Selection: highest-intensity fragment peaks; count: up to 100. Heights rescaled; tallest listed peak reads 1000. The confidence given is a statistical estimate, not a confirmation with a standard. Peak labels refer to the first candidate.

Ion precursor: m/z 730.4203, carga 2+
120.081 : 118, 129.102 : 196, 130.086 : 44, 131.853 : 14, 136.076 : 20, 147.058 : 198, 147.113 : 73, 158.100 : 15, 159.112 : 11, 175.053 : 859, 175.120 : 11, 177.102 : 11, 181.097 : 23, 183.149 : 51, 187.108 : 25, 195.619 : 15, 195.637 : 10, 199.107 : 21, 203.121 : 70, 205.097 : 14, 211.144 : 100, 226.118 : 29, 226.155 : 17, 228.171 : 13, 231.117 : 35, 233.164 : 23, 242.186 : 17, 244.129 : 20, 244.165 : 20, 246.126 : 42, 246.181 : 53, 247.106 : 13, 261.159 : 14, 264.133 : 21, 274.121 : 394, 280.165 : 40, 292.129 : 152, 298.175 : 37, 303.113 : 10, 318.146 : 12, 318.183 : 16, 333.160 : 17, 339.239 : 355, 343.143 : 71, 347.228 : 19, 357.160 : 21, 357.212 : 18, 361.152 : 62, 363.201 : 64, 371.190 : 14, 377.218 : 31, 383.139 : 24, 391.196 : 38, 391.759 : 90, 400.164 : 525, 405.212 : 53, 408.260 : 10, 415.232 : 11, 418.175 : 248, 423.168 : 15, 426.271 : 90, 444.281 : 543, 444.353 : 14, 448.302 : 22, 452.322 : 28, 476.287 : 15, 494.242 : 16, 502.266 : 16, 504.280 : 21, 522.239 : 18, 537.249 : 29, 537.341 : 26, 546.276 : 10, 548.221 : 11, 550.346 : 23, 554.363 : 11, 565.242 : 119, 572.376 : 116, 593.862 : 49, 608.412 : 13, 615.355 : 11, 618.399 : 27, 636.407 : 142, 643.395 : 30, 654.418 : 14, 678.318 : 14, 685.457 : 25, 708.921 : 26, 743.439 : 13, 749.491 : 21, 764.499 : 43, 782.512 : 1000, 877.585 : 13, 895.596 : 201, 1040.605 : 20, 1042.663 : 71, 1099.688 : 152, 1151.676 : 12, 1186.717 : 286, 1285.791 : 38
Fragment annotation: 147.113 is y_1 +K | 246.181 is y_2 +V | 347.228 is y_3 +T | 444.281 is y_4 +P | 572.376 is y_5 +K | 685.457 is y_6 +L | 782.512 is y_7 +P | 391.759 is y_7 2+ | 895.596 is y_8 +I | 448.302 is y_8 2+ | 1042.663 is y_9 +F | 1099.688 is y_10 +G | 550.346 is y_10 2+ | 1186.717 is y_11 +S | 593.862 is y_11 2+ | 1285.791 is y_12 +V | 643.395 is y_12 2+ | 175.053 is b_1 +[Carbamyl]-M | 274.121 is b_2 +V | 361.152 is b_3 +S | 418.175 is b_4 +G | 565.242 is b_5 +F | 129.102 is y_1-H2O | 130.086 is y_1-NH3 | 228.171 is y_2-H2O | 426.271 is y_4-H2O | 554.363 is y_5-H2O | 764.499 is y_7-H2O | 877.585 is y_8-H2O | 343.143 is b_3-H2O | 400.164 is b_4-H2O | 147.058 is a_1 | 246.126 is a_2 | 333.160 is a_3 | 537.249 is a_5 | 159.112 is internal VS-CO | 177.102 is internal GF-CO | 181.097 is internal PT-H2O | 183.149 is internal IP-CO | 187.108 is internal VS | 199.107 is internal PT | 205.097 is internal GF | 211.144 is internal IP | 226.118 is internal VSG-H2O | 226.155 is internal KP | 233.164 is internal FI-CO | 242.186 is internal LK | 244.129 is internal VSG | 261.159 is internal FI | 280.165 is internal PTV-H2O | 292.129 is internal SGF | 298.175 is internal PTV | 318.183 is internal GFI | 339.239 is internal PLK | 391.196 is internal VSGF | 405.212 is internal SGFI | 415.232 is internal GFIP | 452.322 is internal IPLK | 537.341 is internal PLKPT | 636.407 is internal PLKPTV | 120.081 is Imm-F
Candidate: [Carbamyl]-MVSGFIPLKPTVK [90%]
PTMs: carbamylation on the N-terminus | Formula: C68H114N16O17S | Calculated mass: 1458.8269 Da | Mass error: -0.6 ppm | Share of listed intensity explained: 90% | Bond coverage: 12 of 12

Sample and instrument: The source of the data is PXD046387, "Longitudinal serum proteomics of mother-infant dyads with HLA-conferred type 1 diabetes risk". The analysed material came from Homo sapiens. Serum proteomes were profiled longitudinally in mother-infant dyads with HLA-conferred type 1 diabetes susceptibility, where infants were weaned to extensively hydrolyzed or regular infant formula. Maternal samples were taken in pregnancy, at delivery and postpartum, and infant samples from cord blood onward, to study feeding effects, dyad correlations and perinatal and age-related changes. Sample conditions: material: cord blood serum; clinical group: HLA-conferred type 1 diabetes risk; time: birth. Proteolysis was carried out with trypsin. Precursors were fragmented using HCD; instrument: Q Exactive HF.